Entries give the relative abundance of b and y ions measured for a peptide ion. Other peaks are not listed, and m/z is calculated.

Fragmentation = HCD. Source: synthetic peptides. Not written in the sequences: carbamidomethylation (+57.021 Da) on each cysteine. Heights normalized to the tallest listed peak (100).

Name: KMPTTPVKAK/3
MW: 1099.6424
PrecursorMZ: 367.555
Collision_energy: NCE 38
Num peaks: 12
147.113 44 y_1
218.150 100 y_2
260.143 26 b_2
271.687 19 y_5^2+
346.245 97 y_3
357.195 4 b_3
445.313 51 y_4
458.243 7 b_4
542.366 75 y_5
559.291 4 b_5
643.414 10 y_6
744.461 13 y_7

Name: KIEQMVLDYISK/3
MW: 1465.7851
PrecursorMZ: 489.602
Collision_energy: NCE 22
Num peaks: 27
147.113 2 y_1
234.145 6 y_2
242.186 1 b_2
250.147 2 b_4^2+
255.650 1 y_4^2+
313.163 2 y_5^2+
315.668 6 b_5^2+
347.229 4 y_3
365.202 12 b_6^2+
369.705 15 y_6^2+
371.229 1 b_3
419.239 3 y_7^2+
421.744 2 b_7^2+
479.257 1 b_8^2+
484.760 1 y_8^2+
499.287 36 b_4
510.292 12 y_4
625.319 44 y_5
630.328 81 b_5
660.847 2 b_11^2+
729.396 31 b_6
738.403 100 y_6
837.472 13 y_7
842.480 1 b_7
957.507 2 b_8
968.512 1 y_8
1120.571 1 b_9

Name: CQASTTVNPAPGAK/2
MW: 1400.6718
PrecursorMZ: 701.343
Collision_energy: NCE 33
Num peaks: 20
147.113 4 y_1
218.150 3 y_2
275.171 4 y_3
289.096 72 b_2
360.134 41 b_3
372.224 100 y_4
443.261 5 y_5
447.166 6 b_4
540.314 43 y_6
548.213 1 b_5
649.261 1 b_6
654.357 27 y_7
748.329 1 b_7
753.425 14 y_8
854.473 19 y_9
862.372 1 b_8
955.521 19 y_10
1030.462 1 b_10
1042.553 33 y_11
1113.590 42 y_12

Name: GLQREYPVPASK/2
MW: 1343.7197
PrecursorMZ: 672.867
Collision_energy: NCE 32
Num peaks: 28
147.113 10 y_1
171.113 2 b_2
234.145 44 y_2
299.171 1 b_3
305.182 8 y_3
374.193 4 b_6^2+
381.213 1 y_7^2+
402.235 100 y_4
422.719 17 b_7^2+
455.272 3 b_4
472.253 5 b_8^2+
501.303 2 y_5
520.780 5 b_9^2+
584.315 5 b_5
587.814 1 y_10^2+
598.356 6 y_6
599.814 1 b_11^2+
644.356 1 y_11^2+
747.378 18 b_6
761.419 2 y_7
844.431 5 b_7
890.462 1 y_8
943.500 96 b_8
1040.552 1 b_9
1046.563 1 y_9
1111.589 15 b_10
1174.621 1 y_10
1198.621 6 b_11

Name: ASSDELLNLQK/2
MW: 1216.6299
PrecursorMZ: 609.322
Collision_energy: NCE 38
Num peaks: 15
147.113 39 y_1
159.076 60 b_2
275.171 53 y_2
361.135 10 b_4
388.255 61 y_3
490.178 6 b_5
502.298 100 y_4
530.288 4 y_9^2+
603.262 6 b_6
615.382 99 y_5
728.466 58 y_6
857.509 31 y_7
972.536 26 y_8
1059.568 22 y_9
1146.600 2 y_10

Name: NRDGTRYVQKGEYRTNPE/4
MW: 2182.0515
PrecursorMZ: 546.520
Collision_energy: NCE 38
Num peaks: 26
148.060 33 y_1
245.113 81 y_2
271.151 5 b_2
350.678 17 b_6^2+
386.178 15 b_3
425.890 4 b_11^3+
432.210 11 b_7^2+
468.904 5 b_12^3+
481.744 30 b_8^2+
523.259 5 b_13^3+
545.773 29 b_9^2+
547.267 16 y_9^2+
547.278 16 y_13^3+
575.292 9 b_14^3+
599.967 11 y_15^3+
608.975 13 b_15^3+
609.821 16 b_10^2+
616.305 8 y_5
638.331 17 b_11^2+
646.989 100 b_16^3+
679.340 2 b_17^3+
702.853 8 b_12^2+
779.368 12 y_6
784.384 3 b_13^2+
908.411 7 y_7
965.432 17 y_8

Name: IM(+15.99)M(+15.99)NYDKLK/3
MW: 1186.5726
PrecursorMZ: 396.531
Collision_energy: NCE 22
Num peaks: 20
147.113 11 y_1
194.650 4 y_3^2+
252.163 1 y_4^2+
260.197 9 y_2
261.127 8 b_2
333.695 5 y_5^2+
388.292 10 y_3
390.716 2 y_6^2+
408.162 2 b_3
464.234 30 y_7^2+
503.319 20 y_4
521.241 2 b_8^2+
522.205 12 b_4
537.752 100 y_8^2+
666.382 3 y_5
685.268 1 b_5
780.425 3 y_6
800.295 2 b_6
927.460 1 y_7
928.390 2 b_7

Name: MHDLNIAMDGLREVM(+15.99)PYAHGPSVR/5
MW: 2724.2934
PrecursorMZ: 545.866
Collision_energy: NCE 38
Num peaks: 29
175.119 24 y_1
181.113 5 y_3^2+
269.107 41 b_2
274.187 2 y_2
306.134 5 b_5^2+
326.680 47 y_6^2+
361.219 2 y_3
362.198 9 y_7^2+
384.134 44 b_3
443.730 4 y_8^2+
458.272 29 y_4
492.257 17 y_9^2+
497.218 25 b_4
515.294 100 y_5
543.284 2 y_14^3+
562.291 14 y_15^3+
565.774 2 y_10^2+
600.633 10 y_16^3+
611.261 88 b_5
644.314 15 y_17^3+
652.353 59 y_6
667.993 5 y_18^3+
668.311 6 b_17^3+
723.390 43 y_7
724.345 39 b_6
795.382 6 b_7
886.453 9 y_8
900.446 4 y_16^2+
983.506 18 y_9

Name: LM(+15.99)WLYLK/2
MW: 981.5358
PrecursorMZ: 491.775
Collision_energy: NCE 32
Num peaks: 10
147.113 45 y_1
260.197 35 y_2
261.127 35 b_2
423.260 54 y_3
435.233 7 y_6^2+
447.206 34 b_3
536.344 32 y_4
560.290 8 b_4
722.424 100 y_5
869.459 49 y_6

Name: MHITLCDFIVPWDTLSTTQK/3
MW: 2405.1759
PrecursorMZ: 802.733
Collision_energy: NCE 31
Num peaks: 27
147.113 6 y_1
269.107 10 b_2
275.171 2 y_2
376.219 5 y_3
378.680 2 b_6^2+
382.191 15 b_3
436.194 6 b_7^2+
477.267 8 y_4
483.238 7 b_4
509.728 9 b_8^2+
564.299 20 y_5
566.270 3 b_9^2+
588.798 62 y_10^2+
596.323 12 b_5
638.333 6 y_11^2+
677.383 6 y_6
756.353 8 b_6
757.370 4 b_12^2+
778.430 15 y_7
871.380 39 b_7
893.457 34 y_8
1018.448 68 b_8
1079.537 20 y_9
1131.533 42 b_9
1176.589 100 y_10
1230.601 16 b_10
1275.658 9 y_11

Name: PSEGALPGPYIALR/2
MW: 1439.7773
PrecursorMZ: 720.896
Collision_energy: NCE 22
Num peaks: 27
175.119 1 y_1
185.092 2 b_2
288.203 1 y_2
314.135 5 b_3
359.240 2 y_3
371.156 2 b_4
442.193 13 b_5
443.761 1 y_8^2+
472.324 1 y_4
500.303 1 y_9^2+
555.277 52 b_6
628.854 2 y_12^2+
652.330 2 b_7
672.370 2 y_13^2+
709.352 1 b_8
732.440 2 y_6
789.462 3 y_7
886.515 100 y_8
969.468 1 b_10
999.599 12 y_9
1070.636 2 y_10
1082.552 1 b_11
1127.657 5 y_11
1153.589 1 b_12
1256.700 3 y_12
1266.673 1 b_13
1343.732 2 y_13

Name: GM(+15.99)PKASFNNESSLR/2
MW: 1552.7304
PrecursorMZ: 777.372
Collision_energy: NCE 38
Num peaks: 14
175.119 23 y_1
205.064 12 b_2
288.203 5 y_2
462.267 12 y_4
591.310 5 y_5
626.818 20 y_11^2+
675.344 28 y_12^2+
705.353 8 y_6
819.396 19 y_7
966.464 23 y_8
1053.496 59 y_9
1124.533 100 y_10
1252.628 13 y_11
1349.681 23 y_12